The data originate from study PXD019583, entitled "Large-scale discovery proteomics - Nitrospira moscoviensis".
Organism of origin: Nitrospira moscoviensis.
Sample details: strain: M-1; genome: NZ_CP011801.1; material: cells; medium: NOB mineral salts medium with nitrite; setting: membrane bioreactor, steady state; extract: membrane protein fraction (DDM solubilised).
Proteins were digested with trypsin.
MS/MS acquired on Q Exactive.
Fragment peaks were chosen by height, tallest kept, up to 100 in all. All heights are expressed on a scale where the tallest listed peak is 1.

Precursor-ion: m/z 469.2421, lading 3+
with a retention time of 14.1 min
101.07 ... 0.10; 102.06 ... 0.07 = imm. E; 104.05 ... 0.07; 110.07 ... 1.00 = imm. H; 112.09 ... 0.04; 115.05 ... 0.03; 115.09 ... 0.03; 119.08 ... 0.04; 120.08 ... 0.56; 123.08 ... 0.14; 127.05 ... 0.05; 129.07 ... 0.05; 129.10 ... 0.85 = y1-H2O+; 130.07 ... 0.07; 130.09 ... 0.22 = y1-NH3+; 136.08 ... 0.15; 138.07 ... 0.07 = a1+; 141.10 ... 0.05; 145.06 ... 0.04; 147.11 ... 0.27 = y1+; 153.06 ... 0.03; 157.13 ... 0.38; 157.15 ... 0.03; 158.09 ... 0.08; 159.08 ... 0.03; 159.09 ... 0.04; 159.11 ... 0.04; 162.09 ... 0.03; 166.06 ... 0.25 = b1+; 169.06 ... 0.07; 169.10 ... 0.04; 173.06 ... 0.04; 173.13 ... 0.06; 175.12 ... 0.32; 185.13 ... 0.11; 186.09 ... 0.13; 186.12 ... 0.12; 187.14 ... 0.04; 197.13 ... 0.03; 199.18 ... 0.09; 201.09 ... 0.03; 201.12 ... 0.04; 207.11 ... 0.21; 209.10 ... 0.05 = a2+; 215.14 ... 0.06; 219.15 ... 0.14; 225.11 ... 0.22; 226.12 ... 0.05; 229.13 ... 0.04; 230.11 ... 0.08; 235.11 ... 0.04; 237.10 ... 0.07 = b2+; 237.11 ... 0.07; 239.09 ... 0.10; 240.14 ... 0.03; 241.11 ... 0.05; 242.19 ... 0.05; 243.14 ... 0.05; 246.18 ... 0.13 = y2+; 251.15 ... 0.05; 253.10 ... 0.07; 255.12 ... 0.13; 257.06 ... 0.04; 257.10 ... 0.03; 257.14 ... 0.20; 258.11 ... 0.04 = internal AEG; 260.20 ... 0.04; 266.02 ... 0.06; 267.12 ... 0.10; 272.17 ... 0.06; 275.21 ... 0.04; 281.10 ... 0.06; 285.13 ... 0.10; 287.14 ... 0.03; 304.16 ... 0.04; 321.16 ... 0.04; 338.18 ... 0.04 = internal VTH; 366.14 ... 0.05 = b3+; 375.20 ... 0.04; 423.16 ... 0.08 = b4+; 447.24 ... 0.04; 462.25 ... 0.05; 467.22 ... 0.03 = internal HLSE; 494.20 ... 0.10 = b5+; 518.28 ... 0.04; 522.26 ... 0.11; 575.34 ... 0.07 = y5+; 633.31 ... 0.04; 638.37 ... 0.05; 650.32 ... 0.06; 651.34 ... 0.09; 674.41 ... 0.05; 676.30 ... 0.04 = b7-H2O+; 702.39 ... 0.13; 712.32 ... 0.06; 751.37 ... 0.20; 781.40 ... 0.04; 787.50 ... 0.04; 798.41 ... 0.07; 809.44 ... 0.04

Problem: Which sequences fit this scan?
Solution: [Formyl]-HAEGAVTHLSEVK (strong, 85%); alternatively something else (very weak, 15%)

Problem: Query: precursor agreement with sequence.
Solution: We calculate m/z 469.2405, so the error is +3.4 ppm.

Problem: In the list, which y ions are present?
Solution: y1, y2 and y5.

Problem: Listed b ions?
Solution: b1, b2, b3, b4 and b5.